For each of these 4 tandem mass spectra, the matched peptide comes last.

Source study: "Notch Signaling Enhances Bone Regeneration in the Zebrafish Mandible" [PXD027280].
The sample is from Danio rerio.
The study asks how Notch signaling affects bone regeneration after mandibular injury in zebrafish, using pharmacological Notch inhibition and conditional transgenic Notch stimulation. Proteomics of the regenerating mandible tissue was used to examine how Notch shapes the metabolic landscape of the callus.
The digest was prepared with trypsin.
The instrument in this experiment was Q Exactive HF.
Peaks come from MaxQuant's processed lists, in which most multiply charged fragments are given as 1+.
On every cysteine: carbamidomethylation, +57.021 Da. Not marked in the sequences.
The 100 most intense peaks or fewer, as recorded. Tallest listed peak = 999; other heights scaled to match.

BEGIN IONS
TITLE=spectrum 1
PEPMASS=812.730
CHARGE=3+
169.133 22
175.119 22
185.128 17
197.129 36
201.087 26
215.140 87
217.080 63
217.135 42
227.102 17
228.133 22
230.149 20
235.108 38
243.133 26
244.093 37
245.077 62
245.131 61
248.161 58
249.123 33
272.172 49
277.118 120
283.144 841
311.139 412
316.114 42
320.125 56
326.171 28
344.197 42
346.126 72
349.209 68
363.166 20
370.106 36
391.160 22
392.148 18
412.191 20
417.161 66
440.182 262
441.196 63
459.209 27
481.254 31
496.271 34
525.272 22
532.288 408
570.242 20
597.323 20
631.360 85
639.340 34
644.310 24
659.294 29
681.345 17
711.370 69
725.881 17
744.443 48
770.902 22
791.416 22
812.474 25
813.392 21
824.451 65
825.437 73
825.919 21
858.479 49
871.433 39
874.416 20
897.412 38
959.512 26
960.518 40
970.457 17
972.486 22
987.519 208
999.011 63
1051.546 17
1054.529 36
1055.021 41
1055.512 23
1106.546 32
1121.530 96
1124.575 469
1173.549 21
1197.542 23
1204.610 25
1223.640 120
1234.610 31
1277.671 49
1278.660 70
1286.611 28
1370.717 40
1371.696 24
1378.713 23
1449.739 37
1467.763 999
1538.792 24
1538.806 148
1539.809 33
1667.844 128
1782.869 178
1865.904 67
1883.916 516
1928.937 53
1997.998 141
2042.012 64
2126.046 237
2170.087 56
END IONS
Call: YFEITDEAPFVHYLNTFTTK [firm, 99%]
Protein match: Coronin-1C-A (coro1ca, B0R0D7)
Observed mass: 2435.168 Da
Matched peaks:
* 1467.76 = y12
* 283.14 = a2
* 1883.92 = y16
* 1124.58 = y9
* 311.14 = b2
* 440.18 = b3
* 2126.05 = y18
* 987.52 = y8
* 1782.87 = y15
* 1538.81 = y13
* 1667.84 = y14
* 277.12 = int FE
* 1223.64 = y10
* 215.14 = int IT
* 346.13 = int TDE
* 711.37 = y6
* 349.21 = y3
* 1865.90 = y16-H2O
* 417.16 = int TDEA
* 824.45 = y7
* 217.08 = int TD
* 999.01 = y17++
* 245.08 = int DE
* 245.13 = int PF
* 248.16 = y2
* 316.11 = int DEA
* 344.20 = int PFV
* 217.14 = int PF-CO
* 1055.02 = y18-H2O++ iso1
* 1370.72 = y11
* 1449.74 = y12-H2O
* 197.13 = int IT-H2O
* 1054.53 = y18-H2O++
* 496.27 = y4
* 1539.81 = y13 iso1
* 249.12 = int TF
* 481.25 = int PFVH
* 459.21 = int EITD
* 201.09 = int EA
* 243.13 = int EI
* 228.13 = int LN
* 825.92 = y14-NH3++
* 597.32 = y5
* 230.15 = y2-H2O
* 363.17 = int NTF
* 412.19 = a3

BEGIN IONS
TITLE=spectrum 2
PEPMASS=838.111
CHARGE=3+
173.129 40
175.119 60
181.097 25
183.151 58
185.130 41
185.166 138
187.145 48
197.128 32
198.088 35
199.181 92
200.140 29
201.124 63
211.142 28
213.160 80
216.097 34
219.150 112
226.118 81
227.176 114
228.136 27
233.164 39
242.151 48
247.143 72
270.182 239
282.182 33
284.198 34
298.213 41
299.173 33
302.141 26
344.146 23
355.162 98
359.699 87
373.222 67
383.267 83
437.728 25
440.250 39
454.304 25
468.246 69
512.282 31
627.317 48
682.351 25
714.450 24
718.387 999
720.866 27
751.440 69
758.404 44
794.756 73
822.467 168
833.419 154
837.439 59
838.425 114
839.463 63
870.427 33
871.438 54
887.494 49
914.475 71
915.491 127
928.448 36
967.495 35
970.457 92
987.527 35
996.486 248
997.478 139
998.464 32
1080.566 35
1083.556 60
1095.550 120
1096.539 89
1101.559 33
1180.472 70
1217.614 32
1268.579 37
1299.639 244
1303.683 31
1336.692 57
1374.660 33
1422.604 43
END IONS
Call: LVSIGYPQELLGFVYDPTFPTR [good, 90%]
Protein match: Cytosolic purine 5'-nucleotidase isoform X1 (nt5c2b, A0A8M9PH62)
Observed mass: 2511.311 Da
Matched peaks:
* 718.39 = y6
* 996.49 = y8
* 1299.64 = y11
* 833.42 = y7
* 185.17 = a2
* 1095.55 = y9
* 227.18 = int LL
* 219.15 = int FV-CO
* 355.16 = int PQE
* 199.18 = int LL-CO
* 359.70 = y6++
* 226.12 = int PQ
* 213.16 = b2
* 247.14 = int FV
* 468.25 = int PQEL
* 373.22 = y3
* 201.12 = int SI
* 175.12 = y1
* 173.13 = int SI-CO
* 987.53 = b9
* 284.20 = int LLG
* 282.18 = b3-H2O

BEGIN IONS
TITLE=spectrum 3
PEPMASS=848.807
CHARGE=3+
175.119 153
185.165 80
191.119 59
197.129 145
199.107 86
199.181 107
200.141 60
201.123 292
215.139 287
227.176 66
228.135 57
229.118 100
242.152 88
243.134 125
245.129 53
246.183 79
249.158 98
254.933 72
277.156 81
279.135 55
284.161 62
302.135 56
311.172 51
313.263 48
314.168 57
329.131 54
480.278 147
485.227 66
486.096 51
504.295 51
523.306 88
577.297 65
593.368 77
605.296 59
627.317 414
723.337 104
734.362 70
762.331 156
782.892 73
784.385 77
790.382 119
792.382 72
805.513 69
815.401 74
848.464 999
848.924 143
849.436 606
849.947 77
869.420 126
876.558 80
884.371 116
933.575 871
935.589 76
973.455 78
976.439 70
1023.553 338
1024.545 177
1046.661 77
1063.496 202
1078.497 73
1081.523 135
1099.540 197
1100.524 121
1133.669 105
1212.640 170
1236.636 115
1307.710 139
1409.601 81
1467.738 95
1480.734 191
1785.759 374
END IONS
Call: EIYVINHETIAGASIGAVIIYAVK [good, 90%]
Protein match: ATP synthase subunit b (atp5pb, Q5XJJ3)
Observed mass: 2543.399 Da
Matched peaks:
* 933.58 = y9
* 215.14 = a2
* 1099.54 = b9
* 1480.73 = b14-H2O
* 1212.64 = b10
* 480.28 = y4
* 1081.52 = b9-H2O
* 243.13 = b2
* 242.15 = int IAG
* 876.56 = y8
* 246.18 = y2
* 593.37 = y5
* 1046.66 = y10
* 805.51 = y7
* 228.14 = int GAV

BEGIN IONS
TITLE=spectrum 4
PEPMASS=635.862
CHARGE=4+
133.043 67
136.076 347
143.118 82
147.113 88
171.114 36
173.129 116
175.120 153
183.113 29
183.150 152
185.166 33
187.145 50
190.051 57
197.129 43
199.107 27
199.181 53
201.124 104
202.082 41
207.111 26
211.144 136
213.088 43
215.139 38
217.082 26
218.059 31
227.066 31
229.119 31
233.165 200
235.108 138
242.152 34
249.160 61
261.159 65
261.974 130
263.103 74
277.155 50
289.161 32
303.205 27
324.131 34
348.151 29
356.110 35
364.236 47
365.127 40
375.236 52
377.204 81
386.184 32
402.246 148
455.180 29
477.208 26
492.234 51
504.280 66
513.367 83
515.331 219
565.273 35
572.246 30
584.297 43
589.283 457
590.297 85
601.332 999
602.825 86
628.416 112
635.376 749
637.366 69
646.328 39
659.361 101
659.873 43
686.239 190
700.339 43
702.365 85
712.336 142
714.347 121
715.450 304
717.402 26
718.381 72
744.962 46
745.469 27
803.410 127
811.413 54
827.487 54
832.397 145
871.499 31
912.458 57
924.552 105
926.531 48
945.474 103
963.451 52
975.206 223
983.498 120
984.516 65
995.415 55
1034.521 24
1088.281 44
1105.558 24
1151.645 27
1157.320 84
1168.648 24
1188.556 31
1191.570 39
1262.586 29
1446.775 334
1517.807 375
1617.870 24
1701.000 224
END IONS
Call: LLHLYLAHNELEAVPLIPETVR [firm, 99%]
Protein match: Mimecan (ogna, Q5BLC1)
Observed mass: 2539.419 Da
Matched peaks:
* 601.33 = y5
* 1517.81 = b13
* 136.08 = immonium Y
* 1446.78 = b12
* 175.12 = y1
* 924.55 = y8
* 659.36 = b11++
* 602.83 = b10++
* 504.28 = y4
* 827.49 = y7
* 199.18 = a2
* 375.24 = y3
* 364.24 = b3
* 584.30 = y5-NH3